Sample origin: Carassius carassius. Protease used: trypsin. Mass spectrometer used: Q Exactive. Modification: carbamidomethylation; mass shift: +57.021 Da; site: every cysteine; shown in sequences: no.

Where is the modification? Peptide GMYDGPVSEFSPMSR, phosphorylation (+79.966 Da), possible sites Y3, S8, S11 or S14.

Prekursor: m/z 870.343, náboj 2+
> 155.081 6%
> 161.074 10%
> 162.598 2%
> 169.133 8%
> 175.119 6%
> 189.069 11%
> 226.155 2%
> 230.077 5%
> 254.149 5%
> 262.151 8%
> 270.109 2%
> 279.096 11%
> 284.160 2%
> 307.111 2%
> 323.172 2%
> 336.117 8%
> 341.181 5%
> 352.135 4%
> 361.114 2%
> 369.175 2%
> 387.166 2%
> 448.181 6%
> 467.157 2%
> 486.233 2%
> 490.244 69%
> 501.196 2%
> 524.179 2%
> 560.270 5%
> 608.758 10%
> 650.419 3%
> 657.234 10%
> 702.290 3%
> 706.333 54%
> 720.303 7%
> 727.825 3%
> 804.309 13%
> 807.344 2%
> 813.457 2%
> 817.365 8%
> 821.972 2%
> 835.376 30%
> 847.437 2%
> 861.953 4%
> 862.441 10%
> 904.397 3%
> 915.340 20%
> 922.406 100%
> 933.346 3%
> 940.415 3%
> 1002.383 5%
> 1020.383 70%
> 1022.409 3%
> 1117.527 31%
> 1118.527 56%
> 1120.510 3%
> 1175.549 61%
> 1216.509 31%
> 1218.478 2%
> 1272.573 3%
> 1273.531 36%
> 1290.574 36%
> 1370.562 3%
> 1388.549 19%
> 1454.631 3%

The modification is placed on S11, which gives GMYDGPVSEFS(+79.97)PMSR. Agreement with y5 at 657.234, y6 at 804.309 and y7 at 933.346 is found for S11 but not for S8. The evidence from y2 at 262.151 and y4 at 490.244 fits S11 and not S14. The observation of y8 at 1020.383, y10 at 1216.509 and y11 at 1273.531 is consistent with S11 and inconsistent with Y3.

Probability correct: 99%
Fragment annotation: 155.081: internal-GP | 161.074: a2 | 175.119: y1 | 189.069: b2 | 254.149: internal-GPV | 262.151: y2 | 270.109: internal-DGP | 279.096: internal-YD | 284.160: internal-PVS | 336.117: internal-YDG | 341.181: internal-GPVS | 352.135: b3 | 369.175: internal-DGPV | 467.157: b4 | 490.244: y4 | 524.179: b5 | 560.270: internal-PVSEF | 608.758: y10²⁺ | 657.234: y5 | 702.290: b7-H2O | 706.333: y6-H3PO4 | 720.303: b7 | 804.309: y6 | 807.344: b8 | 835.376: y7-H3PO4 | 915.340: y7-H2O | 922.406: y8-H3PO4 | 933.346: y7 | 1002.383: y8-H2O | 1020.383: y8 | 1118.527: y10-H3PO4 | 1175.549: y11-H3PO4 | 1216.509: y10 | 1273.531: y11 | 1290.574: y12-H3PO4 | 1370.562: y12-H2O | 1388.549: y12